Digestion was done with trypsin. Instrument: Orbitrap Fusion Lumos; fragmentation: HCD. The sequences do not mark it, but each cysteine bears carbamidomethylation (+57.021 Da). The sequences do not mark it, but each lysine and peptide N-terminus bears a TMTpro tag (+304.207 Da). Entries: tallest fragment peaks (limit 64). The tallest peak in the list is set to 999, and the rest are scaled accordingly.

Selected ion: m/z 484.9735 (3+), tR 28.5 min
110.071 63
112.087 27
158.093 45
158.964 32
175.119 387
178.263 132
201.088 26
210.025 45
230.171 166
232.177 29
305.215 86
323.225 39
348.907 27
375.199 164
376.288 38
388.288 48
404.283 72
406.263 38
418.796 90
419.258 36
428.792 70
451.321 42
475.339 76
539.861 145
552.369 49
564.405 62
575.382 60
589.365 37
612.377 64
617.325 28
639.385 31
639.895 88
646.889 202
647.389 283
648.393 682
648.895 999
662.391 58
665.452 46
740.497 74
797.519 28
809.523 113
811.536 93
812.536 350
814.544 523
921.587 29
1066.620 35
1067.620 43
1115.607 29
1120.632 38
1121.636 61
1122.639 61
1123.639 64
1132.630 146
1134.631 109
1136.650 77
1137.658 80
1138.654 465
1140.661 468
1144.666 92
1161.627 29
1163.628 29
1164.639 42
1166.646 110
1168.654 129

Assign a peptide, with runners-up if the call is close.
VKLEAER
Est. probability: 0.98

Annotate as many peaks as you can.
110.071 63 ?
112.087 27 R-NH3 immonium
158.093 45 y1-NH3
158.964 32 ?
175.119 387 y1
178.263 132 ?
201.088 26 ?
210.025 45 ?
230.171 166 ?
232.177 29 ?
305.215 86 whole tag
323.225 39 ?
348.907 27 ?
375.199 164 y3
376.288 38 a1
388.288 48 ?
404.283 72 b1
406.263 38 ?
418.796 90 b2^2
419.258 36 ?
428.792 70 ?
451.321 42 ?
475.339 76 b3^2
539.861 145 b4^2
552.369 49 ?
564.405 62 ?
575.382 60 b5^2
589.365 37 ?
612.377 64 ?
617.325 28 y5
639.385 31 ?
639.895 88 b6^2
646.889 202 ?
647.389 283 ?
648.393 682 ?
648.895 999 ?
662.391 58 ?
665.452 46 ?
740.497 74 ?
797.519 28 ?
809.523 113 ?
811.536 93 ?
812.536 350 ?
814.544 523 ?
921.587 29 ?
1066.620 35 ?
1067.620 43 ?
1115.607 29 ?
1120.632 38 ?
1121.636 61 ?
1122.639 61 ?
1123.639 64 ?
1132.630 146 ?
1134.631 109 ?
1136.650 77 ?
1137.658 80 ?
1138.654 465 ?
1140.661 468 ?
1144.666 92 ?
1161.627 29 ?
1163.628 29 ?
1164.639 42 ?
1166.646 110 ?
1168.654 129 ?

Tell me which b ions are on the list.
b1, b2, b3, b4, b5 and b6.

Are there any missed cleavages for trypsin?
The peptide has 1, after K2.